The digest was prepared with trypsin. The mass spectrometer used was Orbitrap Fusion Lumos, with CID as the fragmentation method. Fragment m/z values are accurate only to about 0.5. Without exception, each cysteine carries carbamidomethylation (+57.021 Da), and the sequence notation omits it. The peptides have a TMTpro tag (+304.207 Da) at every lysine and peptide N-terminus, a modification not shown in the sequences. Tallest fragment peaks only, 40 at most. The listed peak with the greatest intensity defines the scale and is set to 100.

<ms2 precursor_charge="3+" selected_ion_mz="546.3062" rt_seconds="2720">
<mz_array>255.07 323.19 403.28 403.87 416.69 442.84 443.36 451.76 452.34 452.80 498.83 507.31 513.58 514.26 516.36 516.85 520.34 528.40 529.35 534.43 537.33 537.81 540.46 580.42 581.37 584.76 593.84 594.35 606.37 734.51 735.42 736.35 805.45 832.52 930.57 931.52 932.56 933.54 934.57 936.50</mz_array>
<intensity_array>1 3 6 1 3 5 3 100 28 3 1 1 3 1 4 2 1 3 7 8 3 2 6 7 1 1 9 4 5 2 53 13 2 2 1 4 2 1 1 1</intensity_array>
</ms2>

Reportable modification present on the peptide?
Modifications to report: none.

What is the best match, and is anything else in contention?
TAEEPPQEK
ID confidence: 0.98

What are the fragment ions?
ion	m/z
y2	580.42
y4^2	403.28
y5^2	451.76
y6^2	516.36
b3	606.37
b4	735.42
b5	832.52
b5^2	416.69
b7^2	529.35
b8^2	593.84
y5-H2O^2	442.84
y2 iso1	581.37
b4 iso1	736.35

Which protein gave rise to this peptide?
17S U2 SnRNP complex component HTATSF1 (HTATSF1, O43719), residues 96 to 104.

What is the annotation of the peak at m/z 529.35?
At m/z 529.35: b7^2, corresponding to the first 7 residues (TAEEPPQ), charge 2+.

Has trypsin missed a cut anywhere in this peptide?
No missed sites.

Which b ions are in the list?
b3, b4, b5, b7 and b8.